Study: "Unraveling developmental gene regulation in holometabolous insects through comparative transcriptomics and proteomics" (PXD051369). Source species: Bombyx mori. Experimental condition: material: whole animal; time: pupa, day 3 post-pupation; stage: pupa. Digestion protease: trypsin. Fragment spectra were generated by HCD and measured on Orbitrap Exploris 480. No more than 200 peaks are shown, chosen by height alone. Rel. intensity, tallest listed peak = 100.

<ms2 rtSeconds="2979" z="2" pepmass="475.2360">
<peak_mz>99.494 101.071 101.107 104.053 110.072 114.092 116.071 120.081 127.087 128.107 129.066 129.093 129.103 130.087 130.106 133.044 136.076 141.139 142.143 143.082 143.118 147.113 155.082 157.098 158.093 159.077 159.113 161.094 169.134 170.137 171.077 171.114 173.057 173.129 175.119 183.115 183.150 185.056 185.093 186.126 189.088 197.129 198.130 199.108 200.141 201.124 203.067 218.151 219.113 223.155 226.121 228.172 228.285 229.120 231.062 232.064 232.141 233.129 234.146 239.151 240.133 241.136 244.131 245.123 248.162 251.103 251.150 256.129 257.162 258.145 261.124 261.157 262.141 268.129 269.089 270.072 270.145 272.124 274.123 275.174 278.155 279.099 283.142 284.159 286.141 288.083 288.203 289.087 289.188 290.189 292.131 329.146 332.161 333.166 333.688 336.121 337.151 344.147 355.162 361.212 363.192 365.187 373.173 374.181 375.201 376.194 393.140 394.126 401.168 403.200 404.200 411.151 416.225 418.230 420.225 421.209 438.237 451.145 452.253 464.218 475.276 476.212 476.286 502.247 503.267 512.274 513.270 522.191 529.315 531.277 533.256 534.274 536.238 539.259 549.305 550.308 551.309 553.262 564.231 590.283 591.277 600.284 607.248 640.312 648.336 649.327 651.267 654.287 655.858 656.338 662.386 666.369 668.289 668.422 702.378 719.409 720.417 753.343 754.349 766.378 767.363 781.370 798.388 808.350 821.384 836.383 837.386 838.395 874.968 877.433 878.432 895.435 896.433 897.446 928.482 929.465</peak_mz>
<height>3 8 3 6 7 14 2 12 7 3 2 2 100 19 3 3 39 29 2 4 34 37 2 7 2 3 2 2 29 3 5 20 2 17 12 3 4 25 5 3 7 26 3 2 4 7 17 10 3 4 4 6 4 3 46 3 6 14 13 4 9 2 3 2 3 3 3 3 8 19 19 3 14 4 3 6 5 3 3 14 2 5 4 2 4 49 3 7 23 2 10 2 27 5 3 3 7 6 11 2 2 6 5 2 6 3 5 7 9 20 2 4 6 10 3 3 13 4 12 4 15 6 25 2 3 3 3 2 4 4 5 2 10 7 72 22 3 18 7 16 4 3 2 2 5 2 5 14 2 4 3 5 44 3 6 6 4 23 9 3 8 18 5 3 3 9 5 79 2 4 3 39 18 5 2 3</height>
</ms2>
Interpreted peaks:
y1: 147.11
y2: 218.15
y3: 289.19
y4: 452.25
y5: 549.31
y6: 662.39
y7: 719.41
b2: 231.06
b3: 288.08
b4: 401.17
y1-H2O: 129.10
y1-NH3: 130.09
y2-H2O: 200.14
y2-NH3: 201.12
y7-NH3: 702.38
b3-H2O: 270.07
a2: 203.07
a4: 373.17
int(DGI): 286.14
int(PYA): 332.16
int(PYAA): 403.20
imm(K): 101.11
imm(Y): 136.08
y1-H2O M+1: 130.11
b2 M+1: 232.06
b3 M+1: 289.09
y3 M+1: 290.19
int(PYA) M+1: 333.17
int(PYAA) M+1: 404.20
y5 M+1: 550.31
y5 M+2: 551.31
y7 M+1: 720.42
Rank 1: DDGIPYAAK, 99%
Modified residues: none | Molecular formula: C42H64N10O15 | Theoretical neutral mass: 948.4553 Da | Precursor mass error: +2.3 ppm | Intensity explained: 34% | Bond coverage: 7 of 8 | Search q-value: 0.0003 | Measured neutral mass: 948.457 Da | Residues the ladder does not order: none
Another precursor seems to contribute: ISTVKPGTFQSMK (3+), giving y2 278.16, y3 365.19, y5 640.31, y7 798.39, y8 895.44